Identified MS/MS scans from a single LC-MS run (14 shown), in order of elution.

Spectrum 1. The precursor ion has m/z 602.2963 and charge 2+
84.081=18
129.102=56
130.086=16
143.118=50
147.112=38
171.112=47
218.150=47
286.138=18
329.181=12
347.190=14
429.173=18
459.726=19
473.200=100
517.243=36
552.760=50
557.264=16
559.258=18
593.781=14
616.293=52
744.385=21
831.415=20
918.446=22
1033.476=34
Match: VADSSKGPDEAK
Confidence in the match: confident
Explained intensity: 79%
Protein's organism: Homo sapiens
Peak identities:
mz,ion
84.08,imm(K-NH3)
129.10,y(1)-H2O
130.09,y(1)-NH3
143.12,a(2)
147.11,y(1)
171.11,b(2)
218.15,y(2)
286.14,b(3)
329.18,y(3)-H2O
347.19,y(3)
459.73,y(9)²⁺
517.24,y(10)²⁺
552.76,y(11)²⁺
593.78,parent-NH3²⁺
616.29,y(6)
744.39,y(7)
831.42,y(8)
918.45,y(9)
1033.48,y(10)

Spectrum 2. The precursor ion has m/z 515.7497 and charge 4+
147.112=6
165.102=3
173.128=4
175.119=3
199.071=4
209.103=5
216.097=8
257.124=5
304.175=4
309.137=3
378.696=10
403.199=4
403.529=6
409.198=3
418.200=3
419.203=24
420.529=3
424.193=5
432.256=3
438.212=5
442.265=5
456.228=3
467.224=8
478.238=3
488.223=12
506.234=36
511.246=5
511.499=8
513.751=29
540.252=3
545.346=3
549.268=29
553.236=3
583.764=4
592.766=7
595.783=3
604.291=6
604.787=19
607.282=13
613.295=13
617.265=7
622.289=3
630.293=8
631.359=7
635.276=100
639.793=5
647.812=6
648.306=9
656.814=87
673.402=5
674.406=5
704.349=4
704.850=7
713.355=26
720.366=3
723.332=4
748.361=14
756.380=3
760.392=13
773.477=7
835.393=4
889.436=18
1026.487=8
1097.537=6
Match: RFDSELSQAHEEAQREK
Confidence in the match: confident
Explained intensity: 80%
Protein's organism: Homo sapiens
Peak identities:
mz,ion
147.11,y(1)
209.10,int(AH)
216.10,int(SQ)
304.18,b(2)
309.14,b(5)-H2O²⁺
409.20,y(10)³⁺
418.20,b(7)²⁺
419.20,b(3)
424.19,int(SQAH)
432.26,y(3)
438.21,y(11)³⁺
478.24,a(4)
488.22,b(4)-H2O
506.23,b(4)
511.25,parent-H2O⁴⁺
511.50,parent-H2O⁴⁺ 13C
513.75,y(8)²⁺
549.27,y(9)²⁺
604.29,y(10)-H2O²⁺
604.79,y(10)-NH3²⁺
607.28,a(5)
613.30,y(10)²⁺
617.27,b(5)-H2O
635.28,b(5)
647.81,y(11)-H2O²⁺
648.31,y(11)-NH3²⁺
656.81,y(11)²⁺
704.35,y(12)-H2O²⁺
713.36,y(12)²⁺
720.37,a(6)
748.36,b(6)
760.39,y(6)
835.39,b(7)
889.44,y(7)
1026.49,y(8)
1097.54,y(9)

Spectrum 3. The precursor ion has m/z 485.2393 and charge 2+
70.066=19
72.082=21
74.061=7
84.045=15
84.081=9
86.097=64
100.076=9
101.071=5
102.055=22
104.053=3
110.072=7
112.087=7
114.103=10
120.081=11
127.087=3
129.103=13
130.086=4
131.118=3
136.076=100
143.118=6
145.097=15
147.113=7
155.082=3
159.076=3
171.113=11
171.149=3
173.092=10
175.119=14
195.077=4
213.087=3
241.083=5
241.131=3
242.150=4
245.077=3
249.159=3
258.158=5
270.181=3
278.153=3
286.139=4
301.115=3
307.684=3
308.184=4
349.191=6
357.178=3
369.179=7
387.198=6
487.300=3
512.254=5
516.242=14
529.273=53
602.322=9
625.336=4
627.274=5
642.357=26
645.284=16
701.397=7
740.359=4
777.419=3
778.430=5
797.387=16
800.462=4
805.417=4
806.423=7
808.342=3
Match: ATGDIYAMK
Confidence in the match: confident
Explained intensity: 42%
Protein's organism: Homo sapiens
Peak identities:
mz,ion
74.06,imm(T)
84.08,imm(K-NH3)
86.10,imm(L/I)
104.05,imm(M)
129.10,y(1)-H2O
130.09,y(1)-NH3
136.08,imm(Y)
145.10,a(2)
147.11,y(1)
155.08,b(2)-H2O
173.09,b(2)
278.15,y(2)
286.14,int(GDI)
349.19,y(3)
512.25,y(4)
625.34,y(5)
740.36,y(6)
797.39,y(7)

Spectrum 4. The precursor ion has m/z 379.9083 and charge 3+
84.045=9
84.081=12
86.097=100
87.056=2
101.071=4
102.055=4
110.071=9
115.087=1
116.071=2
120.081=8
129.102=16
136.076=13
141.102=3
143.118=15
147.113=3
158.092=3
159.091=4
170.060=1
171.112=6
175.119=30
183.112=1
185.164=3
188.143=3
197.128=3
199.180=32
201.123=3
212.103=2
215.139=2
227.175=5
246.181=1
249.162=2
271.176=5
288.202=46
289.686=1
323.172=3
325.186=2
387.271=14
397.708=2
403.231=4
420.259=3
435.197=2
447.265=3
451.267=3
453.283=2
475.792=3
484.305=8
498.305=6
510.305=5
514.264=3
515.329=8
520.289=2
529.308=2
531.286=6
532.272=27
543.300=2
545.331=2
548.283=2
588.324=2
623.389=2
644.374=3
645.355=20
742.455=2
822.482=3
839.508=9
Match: AVKPNLQVLR
Confidence in the match: confident
Explained intensity: 60%
Protein's organism: Homo sapiens
Peak identities:
mz,ion
84.05,imm(Q-NH3)
84.08,imm(K-NH3)
86.10,imm(L/I)
87.06,imm(N)
101.07,imm(Q)
141.10,b(3)-H2O²⁺
143.12,a(2)
158.09,y(1)-NH3
171.11,b(2)
175.12,y(1)
212.10,int(PN)
271.18,y(2)-NH3
288.20,y(2)
325.19,int(PNL)
387.27,y(3)
420.26,y(7)²⁺
453.28,int(KPNL)
475.79,y(8)-NH3²⁺
484.31,y(8)²⁺
498.31,y(4)-NH3
510.31,b(5)
515.33,y(4)
623.39,b(6)
742.46,y(6)
822.48,y(7)-NH3
839.51,y(7)

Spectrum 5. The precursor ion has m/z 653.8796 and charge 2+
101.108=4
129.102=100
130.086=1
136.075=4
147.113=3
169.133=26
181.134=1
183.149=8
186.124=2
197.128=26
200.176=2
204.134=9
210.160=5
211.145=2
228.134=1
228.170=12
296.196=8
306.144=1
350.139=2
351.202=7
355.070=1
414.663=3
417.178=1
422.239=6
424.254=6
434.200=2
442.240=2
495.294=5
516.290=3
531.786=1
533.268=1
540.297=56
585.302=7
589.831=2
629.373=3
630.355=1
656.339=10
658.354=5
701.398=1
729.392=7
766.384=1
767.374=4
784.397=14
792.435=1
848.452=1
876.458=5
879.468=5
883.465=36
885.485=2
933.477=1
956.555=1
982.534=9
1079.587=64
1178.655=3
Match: KVPVVQAYAFGK
Confidence in the match: confident
Explained intensity: 90%
Protein's organism: Homo sapiens
Peak identities:
mz,ion
101.11,a(1)
129.10,y(1)-H2O
130.09,y(1)-NH3
136.08,imm(Y)
147.11,y(1)
169.13,int(VP-CO)
186.12,y(2)-H2O
197.13,int(VP)
200.18,a(2)
204.13,y(2)
210.16,b(2)-H2O
211.15,b(2)-NH3
228.13,int(VQ)
228.17,b(2)
296.20,int(VPV)
306.14,int(AYA)
351.20,y(3)
422.24,y(4)
424.25,int(PVVQ)
434.20,int(QAYA)
442.24,y(8)²⁺
495.29,int(PVVQA)
531.79,y(10)-NH3²⁺
540.30,y(10)²⁺
585.30,y(5)
589.83,y(11)²⁺
656.34,y(6)
658.35,int(PVVQAY)
767.37,y(7)-NH3
784.40,y(7)
883.47,y(8)
956.56,b(9)
982.53,y(9)
1079.59,y(10)
1178.66,y(11)

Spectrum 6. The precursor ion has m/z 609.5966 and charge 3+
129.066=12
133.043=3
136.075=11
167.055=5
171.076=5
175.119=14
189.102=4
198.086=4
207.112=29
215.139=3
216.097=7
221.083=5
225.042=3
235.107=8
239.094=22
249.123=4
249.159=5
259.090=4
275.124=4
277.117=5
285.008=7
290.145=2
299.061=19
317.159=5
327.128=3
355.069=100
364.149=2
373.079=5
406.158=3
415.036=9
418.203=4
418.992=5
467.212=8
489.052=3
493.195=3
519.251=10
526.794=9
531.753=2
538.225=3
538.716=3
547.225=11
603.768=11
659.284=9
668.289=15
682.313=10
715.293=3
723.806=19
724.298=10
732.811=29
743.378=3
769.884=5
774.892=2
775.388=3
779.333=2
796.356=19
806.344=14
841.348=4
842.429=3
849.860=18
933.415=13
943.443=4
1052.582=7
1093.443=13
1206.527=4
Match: GASFEELC[+57.0215]HNYTQDR
Confidence in the match: confident
Explained intensity: 57%
Protein's organism: Homo sapiens
Peak identities:
mz,ion
129.07,b(2)
133.04,imm(C(cam))
136.08,imm(Y)
175.12,y(1)
198.09,b(3)-H2O
207.11,int(SF-CO)
216.10,b(3)
235.11,int(SF)
249.12,int(FE-CO)
259.09,int(EE)
277.12,int(FE)
290.15,y(2)
364.15,int(SFE)
406.16,int(FEE)
418.20,y(3)
467.21,y(7)²⁺
493.20,int(SFEE)
519.25,y(4)
538.23,y(8)-H2O²⁺
538.72,y(8)-NH3²⁺
547.23,y(8)²⁺
603.77,y(9)²⁺
659.28,y(10)-H2O²⁺
668.29,y(10)²⁺
682.31,y(5)
723.81,y(11)-H2O²⁺
724.30,y(11)-NH3²⁺
732.81,y(11)²⁺
779.33,y(6)-NH3
796.36,y(6)
806.34,y(12)²⁺
841.35,y(13)-NH3²⁺
849.86,y(13)²⁺
933.42,y(7)
1093.44,y(8)
1206.53,y(9)

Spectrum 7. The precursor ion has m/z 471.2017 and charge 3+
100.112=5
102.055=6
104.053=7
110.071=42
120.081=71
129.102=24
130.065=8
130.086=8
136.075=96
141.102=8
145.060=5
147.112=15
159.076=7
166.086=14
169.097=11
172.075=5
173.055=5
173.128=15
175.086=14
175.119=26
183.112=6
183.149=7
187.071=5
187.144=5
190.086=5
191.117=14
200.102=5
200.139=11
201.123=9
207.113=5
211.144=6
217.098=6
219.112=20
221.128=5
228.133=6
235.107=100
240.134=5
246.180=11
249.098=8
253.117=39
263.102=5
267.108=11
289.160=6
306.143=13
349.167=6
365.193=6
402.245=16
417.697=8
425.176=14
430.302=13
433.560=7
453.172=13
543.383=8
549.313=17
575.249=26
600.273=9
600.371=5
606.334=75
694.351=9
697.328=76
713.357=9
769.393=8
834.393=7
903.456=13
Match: DFGEEHPFYDR
Confidence in the match: confident
Explained intensity: 50%
Protein's organism: Homo sapiens
Peak identities:
mz,ion
102.06,imm(E)
110.07,imm(H)
120.08,imm(F)
136.08,imm(Y)
159.08,int(GE-CO)
175.12,y(1)
187.07,int(GE)
235.11,a(2)
249.10,int(EH-H2O)
263.10,b(2)
267.11,int(EH)
349.17,y(5)²⁺
417.70,y(6)²⁺
453.17,int(GEEH)
575.25,y(9)²⁺
600.27,y(4)
697.33,y(5)
834.39,y(6)

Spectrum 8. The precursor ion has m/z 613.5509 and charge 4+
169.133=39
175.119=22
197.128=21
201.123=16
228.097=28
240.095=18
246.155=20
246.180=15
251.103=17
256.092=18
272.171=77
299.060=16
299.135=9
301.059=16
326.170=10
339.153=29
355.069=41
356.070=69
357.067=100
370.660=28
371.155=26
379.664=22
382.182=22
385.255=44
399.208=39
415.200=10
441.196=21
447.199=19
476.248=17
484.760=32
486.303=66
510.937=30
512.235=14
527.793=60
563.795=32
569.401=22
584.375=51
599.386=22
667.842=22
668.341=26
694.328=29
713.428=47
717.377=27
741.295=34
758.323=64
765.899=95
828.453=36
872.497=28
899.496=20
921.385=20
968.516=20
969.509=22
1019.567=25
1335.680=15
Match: QRNPM[+15.9949]DYPVEDAFC[+57.0215]KPQLVK
Confidence in the match: fairly confident
Explained intensity: 38%
Protein's organism: Homo sapiens
Peak identities:
mz,ion
246.18,y(2)
326.17,int(PVE)
370.66,b(6)-H2O²⁺
371.16,b(6)-NH3²⁺
379.66,b(6)²⁺
382.18,b(3)-NH3
399.21,b(3)
441.20,int(PVED)
510.94,y(13)³⁺
512.24,int(PVEDA)
584.38,y(5)
667.84,y(11)²⁺
668.34,y(11)²⁺ 13C
694.33,b(6)-CH4SO
717.38,y(12)²⁺
741.30,b(6)-NH3
758.32,b(6)
765.90,y(13)²⁺
872.50,y(7)
921.39,b(7)
1019.57,y(8)

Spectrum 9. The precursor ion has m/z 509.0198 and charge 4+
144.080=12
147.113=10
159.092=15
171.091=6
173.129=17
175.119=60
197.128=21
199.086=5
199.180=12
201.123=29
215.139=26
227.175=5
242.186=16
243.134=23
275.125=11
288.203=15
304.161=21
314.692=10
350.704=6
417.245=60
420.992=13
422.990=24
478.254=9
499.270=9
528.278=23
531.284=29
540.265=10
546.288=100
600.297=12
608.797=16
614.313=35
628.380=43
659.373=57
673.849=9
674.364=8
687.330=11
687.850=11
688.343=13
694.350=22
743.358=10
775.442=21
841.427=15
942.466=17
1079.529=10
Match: LKEENEKLNEFLELER
Confidence in the match: confident
Explained intensity: 49%
Protein's organism: Homo sapiens
Peak identities:
mz,ion
175.12,y(1)
215.14,int(LE-CO)
242.19,b(2)
243.13,int(LE)
304.16,y(2)
417.25,y(3)
528.28,y(4)-H2O
546.29,y(4)
614.31,b(5)
659.37,y(5)
687.85,b(11)²⁺
743.36,b(6)

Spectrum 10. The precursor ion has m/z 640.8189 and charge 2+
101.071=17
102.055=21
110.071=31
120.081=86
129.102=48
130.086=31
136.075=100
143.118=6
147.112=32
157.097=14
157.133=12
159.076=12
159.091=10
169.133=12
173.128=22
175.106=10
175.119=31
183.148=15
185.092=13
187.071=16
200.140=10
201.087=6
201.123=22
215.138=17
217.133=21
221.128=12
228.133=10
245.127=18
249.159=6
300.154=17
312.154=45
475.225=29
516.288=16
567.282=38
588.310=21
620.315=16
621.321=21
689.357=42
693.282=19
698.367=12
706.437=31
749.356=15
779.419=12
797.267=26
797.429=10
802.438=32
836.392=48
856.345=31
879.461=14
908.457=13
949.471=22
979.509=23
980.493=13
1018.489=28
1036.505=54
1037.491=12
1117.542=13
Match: FPSLSESLMNR
Confidence in the match: confident
Explained intensity: 30%
Protein's organism: Homo sapiens
Peak identities:
mz,ion
102.06,imm(E)
120.08,imm(F)
175.12,y(1)
217.13,a(2)
245.13,b(2)
567.28,y(10)²⁺
620.32,y(5)
749.36,y(6)
836.39,y(7)
949.47,y(8)
1018.49,y(9)-H2O
1036.51,y(9)

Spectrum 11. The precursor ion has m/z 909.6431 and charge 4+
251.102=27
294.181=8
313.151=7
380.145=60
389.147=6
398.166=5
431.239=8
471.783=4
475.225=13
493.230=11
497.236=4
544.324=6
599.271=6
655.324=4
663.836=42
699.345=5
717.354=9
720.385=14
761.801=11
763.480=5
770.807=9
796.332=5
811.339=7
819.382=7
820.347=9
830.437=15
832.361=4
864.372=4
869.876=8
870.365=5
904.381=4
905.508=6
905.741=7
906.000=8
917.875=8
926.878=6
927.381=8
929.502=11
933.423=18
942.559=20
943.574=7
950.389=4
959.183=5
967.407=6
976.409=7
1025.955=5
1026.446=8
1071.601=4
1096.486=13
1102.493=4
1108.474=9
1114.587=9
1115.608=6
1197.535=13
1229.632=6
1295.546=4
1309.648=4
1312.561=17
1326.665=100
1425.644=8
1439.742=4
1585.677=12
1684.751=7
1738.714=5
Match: SPQPPVEEEDEHFDDTVVC[+57.0215]LDTYNC[+57.0215]DLHFK
Confidence in the match: fairly confident
Explained intensity: 39%
Protein's organism: Homo sapiens
Peak identities:
mz,ion
294.18,y(2)
313.15,b(3)
380.15,int(DTY)
389.15,int(C[+57.0215]LD)
431.24,y(3)
493.23,int(LDTY)
544.32,y(4)
599.27,y(9)²⁺
717.35,b(7)-H2O
819.38,y(6)
917.88,b(16)-H2O²⁺
926.88,b(16)²⁺
927.38,b(16)²⁺ 13C
933.42,y(7)
967.41,b(17)-H2O²⁺
976.41,b(17)²⁺
1025.96,b(18)²⁺
1096.49,y(8)
1108.47,b(10)
1197.54,y(9)
1295.55,y(10)-NH3
1312.56,y(10)
1425.64,y(11)
1585.68,y(12)
1684.75,y(13)

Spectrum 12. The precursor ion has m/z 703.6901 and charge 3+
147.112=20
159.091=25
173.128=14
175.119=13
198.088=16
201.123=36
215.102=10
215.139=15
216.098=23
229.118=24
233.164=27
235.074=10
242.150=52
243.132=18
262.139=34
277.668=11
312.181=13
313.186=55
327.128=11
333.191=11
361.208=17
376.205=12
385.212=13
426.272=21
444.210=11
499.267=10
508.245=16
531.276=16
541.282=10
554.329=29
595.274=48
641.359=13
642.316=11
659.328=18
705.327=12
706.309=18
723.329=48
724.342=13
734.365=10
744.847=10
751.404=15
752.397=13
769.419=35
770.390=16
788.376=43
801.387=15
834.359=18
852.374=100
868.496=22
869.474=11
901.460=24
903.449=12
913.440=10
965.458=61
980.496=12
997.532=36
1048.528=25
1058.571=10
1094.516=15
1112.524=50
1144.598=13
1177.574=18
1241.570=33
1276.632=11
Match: LQALQSQVEFLEQSM[+15.9949]VDK
Confidence in the match: confident
Explained intensity: 77%
Protein's organism: Homo sapiens
Peak identities:
mz,ion
147.11,y(1)
198.09,int(QS-H2O)
201.12,int(VE-CO)
215.10,int(VD)
215.14,int(LE-CO)
216.10,int(QS)
229.12,int(VE)
235.07,int(SM[+15.9949])
242.15,b(2)
243.13,int(LE)
262.14,y(2)
313.19,b(3)
361.21,y(3)
426.27,b(4)
444.21,int(SQVE)
508.25,y(4)
531.28,y(5)-CH4SO
554.33,b(5)
595.27,y(5)
641.36,b(6)
705.33,y(6)-H2O
706.31,y(6)-NH3
723.33,y(6)
751.40,b(7)-H2O
752.40,b(7)-NH3
769.42,b(7)
788.38,y(7)-CH4SO
834.36,y(7)-H2O
852.37,y(7)
901.46,y(8)-CH4SO
965.46,y(8)
980.50,b(9)-NH3
997.53,b(9)
1048.53,y(9)-CH4SO
1094.52,y(9)-H2O
1112.52,y(9)
1144.60,b(10)
1177.57,y(10)-CH4SO
1241.57,y(10)
1276.63,y(11)-CH4SO

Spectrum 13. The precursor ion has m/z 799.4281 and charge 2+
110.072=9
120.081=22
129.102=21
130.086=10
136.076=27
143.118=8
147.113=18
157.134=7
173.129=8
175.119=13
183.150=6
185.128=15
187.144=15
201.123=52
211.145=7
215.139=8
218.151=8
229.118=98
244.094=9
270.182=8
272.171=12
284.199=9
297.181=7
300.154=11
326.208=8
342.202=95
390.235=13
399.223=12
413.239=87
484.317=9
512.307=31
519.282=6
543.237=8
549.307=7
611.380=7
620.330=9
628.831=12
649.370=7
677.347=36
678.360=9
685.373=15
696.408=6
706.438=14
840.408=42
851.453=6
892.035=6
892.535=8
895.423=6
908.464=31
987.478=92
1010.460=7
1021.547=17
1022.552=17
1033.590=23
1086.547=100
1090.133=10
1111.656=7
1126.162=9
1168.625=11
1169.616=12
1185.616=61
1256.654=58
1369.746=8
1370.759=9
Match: DLLAVVFYGTEKDK
Confidence in the match: confident
Explained intensity: 73%
Protein's organism: Homo sapiens
Peak identities:
mz,ion
120.08,imm(F)
129.10,y(1)-H2O
130.09,y(1)-NH3
136.08,imm(Y)
147.11,y(1)
157.13,int(LA-CO)
185.13,int(LA)
201.12,a(2)
229.12,b(2)
270.18,int(AVV)
284.20,int(LAV)
342.20,b(3)
390.24,y(3)
413.24,b(4)
484.32,a(5)
512.31,b(5)
519.28,y(4)
611.38,b(6)
620.33,y(5)
628.83,y(11)²⁺
677.35,y(6)
685.37,y(12)²⁺
840.41,y(7)
987.48,y(8)
1086.55,y(9)
1185.62,y(10)
1256.65,y(11)
1369.75,y(12)
1370.76,y(12) 13C

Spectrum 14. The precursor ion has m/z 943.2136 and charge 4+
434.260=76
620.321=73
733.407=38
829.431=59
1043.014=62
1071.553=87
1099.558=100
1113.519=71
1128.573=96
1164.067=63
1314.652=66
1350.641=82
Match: KIEDLTELEGWEELEDNEKEQITQHIADLSSK
Confidence in the match: fairly confident
Explained intensity: 71%
Protein's organism: Homo sapiens
Peak identities:
mz,ion
434.26,y(4)
620.32,y(6)
733.41,y(7)
829.43,b(7)
1043.01,y(18)²⁺
1071.55,b(9)
1128.57,b(10)
1164.07,y(20)²⁺
1314.65,b(11)

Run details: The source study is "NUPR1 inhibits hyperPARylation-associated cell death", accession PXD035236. Organism(s): Homo sapiens. Conditions of this sample: strain: MiaPaCa-2; material: cell lysate immunoprecipitate; genotype: Flag-NUPR1 overexpression; treatment: glucose starvation; time: 24 h; extract: anti-Flag immunoprecipitation. Proteolysis: trypsin. Mass spectrometer Q Exactive Plus, fragmentation HCD.